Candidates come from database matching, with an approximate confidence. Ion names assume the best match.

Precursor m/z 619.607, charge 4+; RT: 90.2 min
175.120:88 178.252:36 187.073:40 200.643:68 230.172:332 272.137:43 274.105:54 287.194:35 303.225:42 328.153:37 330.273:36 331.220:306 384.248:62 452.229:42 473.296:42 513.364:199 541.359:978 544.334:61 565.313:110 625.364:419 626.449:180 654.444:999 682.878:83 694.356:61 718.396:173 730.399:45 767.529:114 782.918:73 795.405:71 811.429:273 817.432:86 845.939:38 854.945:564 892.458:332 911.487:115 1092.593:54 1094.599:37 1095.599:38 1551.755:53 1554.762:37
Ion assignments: y(1) +R = 175.120, y(3) +YN = 452.229, y(4) +L = 565.313, y(5) +E = 694.356, y(6) +T = 795.405, y(7) +P = 892.458, y(8)^2 +K[TMT6plex] = 625.364, y(9)^2 +D = 682.878, y(10)^2 +A = 718.396, y(11)^2 +E = 782.918, y(12)^2 +G = 811.429, y(13)^2 +S = 854.945, y(14)^2 +I = 911.487, b(1) +[TMT6plex]-T = 331.220, b(3) +PL = 541.359, b(4) +I = 654.444, b(5) +I = 767.529, y(2)-NH3 = 272.137, y(13)-H2O^2 = 845.939, a(1) = 303.225, a(3) = 513.364, a(4) = 626.449, int. GE = 187.073, int. SGE = 274.105, int. PTE = 328.153, int. DK[TMT6plex] = 473.296, int. ADK[TMT6plex] = 544.334, cleaved tag = 230.172
Sequence: [TMT6plex]-TPLIISGEADK[TMT6plex]PTELYNR [high]
Modifications: a TMT 6/10/11-plex tag on the N-terminus and a TMT 6/10/11-plex tag on K11
Calculated mass: 2474.3786 Da
Explained intensity: 91%
Cleavages seen: 15 of 17
From protein: Protein translocase subunit SecA (secA, Q24MT3)
Protein positions: 218-235
Species: Desulfitobacterium hafniense
Order not fixed by the main ion series: P2-L3, Y16-N17

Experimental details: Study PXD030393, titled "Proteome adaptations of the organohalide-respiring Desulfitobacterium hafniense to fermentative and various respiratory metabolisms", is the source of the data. Organism: Desulfitobacterium hafniense DCB-2. Sample conditions: strain: DCB-2; material: cells; extract: OFF-Gel peptide fraction; fraction: 03. Peptides were produced with trypsin as the protease. The fragmentation method was HCD, and the measurements were made on Orbitrap Fusion Lumos.